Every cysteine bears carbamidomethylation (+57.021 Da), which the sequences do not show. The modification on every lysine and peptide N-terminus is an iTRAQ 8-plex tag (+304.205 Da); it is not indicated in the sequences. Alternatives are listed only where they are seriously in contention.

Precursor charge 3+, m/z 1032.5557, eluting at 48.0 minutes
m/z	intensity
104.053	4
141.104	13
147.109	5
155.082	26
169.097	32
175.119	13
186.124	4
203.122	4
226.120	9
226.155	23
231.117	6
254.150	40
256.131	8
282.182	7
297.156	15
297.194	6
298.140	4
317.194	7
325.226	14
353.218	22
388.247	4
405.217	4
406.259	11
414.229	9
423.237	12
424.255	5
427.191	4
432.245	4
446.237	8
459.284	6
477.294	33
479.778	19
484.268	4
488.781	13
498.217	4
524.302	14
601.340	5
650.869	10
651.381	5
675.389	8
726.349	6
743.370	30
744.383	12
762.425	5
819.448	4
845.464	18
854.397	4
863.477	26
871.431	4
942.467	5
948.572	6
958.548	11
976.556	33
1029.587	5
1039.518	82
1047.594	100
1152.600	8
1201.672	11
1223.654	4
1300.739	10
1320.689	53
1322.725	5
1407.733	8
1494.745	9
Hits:
* TAPTSTIAPGVVMASSPALPAQPAEEAAR (highly likely, 90%)
Mods: only the fixed ones
Precursor error: +5.7 ppm
Cleavages seen: 21 of 28
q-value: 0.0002
Organism: Capra hircus
Fragment annotation: y1+ 175.119, y3+ 317.194, y4+ 446.237, y7+ 743.370, y8+ 871.431, y9+ 942.467, y10+ 1039.518, y11+ 1152.600, y12+ 1223.654, y13+ 1320.689, y14+ 1407.733, y15+ 1494.745, b1+ 406.259, b2+ 477.294, b4+ 675.389, b5+ 762.425, b6+ 863.477, b7+ 976.556, b8+ 1047.594, b10+ 1201.672, b11+ 1300.739, y7-NH3+ 726.349, y8-NH3+ 854.397, b2-H2O+ 459.284, b6-H2O+ 845.464, b7-H2O+ 958.548, b8-H2O+ 1029.587, a7+ 948.572, AP-CO internal 141.104, PG internal 155.082, AP internal 169.097, VM-CO internal 203.122, QP internal 226.120, VM internal 231.117, PGV internal 254.150, SPA internal 256.131, IAP internal 282.182, PAQ internal 297.156, PAE internal 298.140, PGVV internal 353.218, PAEEA internal 498.217, immonium M 104.053

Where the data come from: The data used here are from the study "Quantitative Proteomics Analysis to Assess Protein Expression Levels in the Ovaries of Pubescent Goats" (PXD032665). In terms of species, the sample is from Capra hircus. Sample conditions: strain: Anhui white goat; material: ovary; itraq mix: prepubertal and pubertal ovaries. Protease used: trypsin. Which instrument? Q Exactive HF.